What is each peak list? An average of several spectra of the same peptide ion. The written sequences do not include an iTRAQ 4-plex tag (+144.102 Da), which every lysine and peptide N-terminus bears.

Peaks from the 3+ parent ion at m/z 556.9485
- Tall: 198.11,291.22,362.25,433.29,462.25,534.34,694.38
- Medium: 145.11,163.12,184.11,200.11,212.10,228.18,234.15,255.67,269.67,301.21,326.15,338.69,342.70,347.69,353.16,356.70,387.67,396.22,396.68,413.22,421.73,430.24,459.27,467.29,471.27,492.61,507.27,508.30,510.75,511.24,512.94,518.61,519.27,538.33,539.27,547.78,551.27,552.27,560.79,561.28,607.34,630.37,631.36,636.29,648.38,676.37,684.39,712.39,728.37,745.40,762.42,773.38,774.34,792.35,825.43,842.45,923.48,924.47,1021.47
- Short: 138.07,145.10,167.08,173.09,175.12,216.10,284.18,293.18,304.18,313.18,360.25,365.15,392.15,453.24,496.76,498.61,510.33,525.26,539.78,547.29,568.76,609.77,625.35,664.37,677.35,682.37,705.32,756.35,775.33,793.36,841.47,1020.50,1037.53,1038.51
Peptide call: RPS(ph)ASSPNNTAAK
Chance of being right: 0.99
Elemental formula: C60[13C]6H114N21[15N]2O25P | Explained intensity: 62% | Backbone bonds with an ion: 9 of 12 | Residues the ladder does not order: P2-A4
Labelled peaks: internal TA-CO 145.10 | whole tag 145.11 | internal TA 173.09 | internal PN-CO 184.11 | internal PN 212.10 | internal NT 216.10 | b(3)-H3PO4^2 234.15 | b(4)-H3PO4^2 269.67 | y(1) 291.22 | b(1) 301.21 | b(5)-H3PO4^2 313.18 | internal PNN 326.15 | b(5)-H2O^2 353.16 | b(6)-H3PO4^2 356.70 | y(2) 362.25 | b(6)-H2O^2 396.68 | y(7)-NH3^2 421.73 | y(7)^2 430.24 | y(3) 433.29 | b(8)-H3PO4^2 462.25 | b(3)-H3PO4 467.29 | b(8)^2 511.24 | b(9)-H3PO4^2 519.27 | y(4) 534.34 | b(4)-H3PO4 538.33 | prec-NH3^3 551.27 | b(10)-H2O^2 609.77 | b(5)-H3PO4 625.35 | y(5)-H2O 630.37 | y(5)-NH3 631.36 | b(4) 636.29 | y(5) 648.38 | b(5)-H2O 705.32 | b(6)-H3PO4 712.39 | y(6)-NH3 745.40 | y(6) 762.42 | b(6)-H2O 792.35 | b(6)-H2O+i 793.36 | y(7)-H2O 841.47 | y(7)-NH3 842.45 | b(8)-H3PO4 923.48 | b(8)-H3PO4+i 924.47 | b(8) 1021.47 | b(9)-H3PO4 1037.53

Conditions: Organism of origin: Mus musculus. Fragmentation mode: HCD.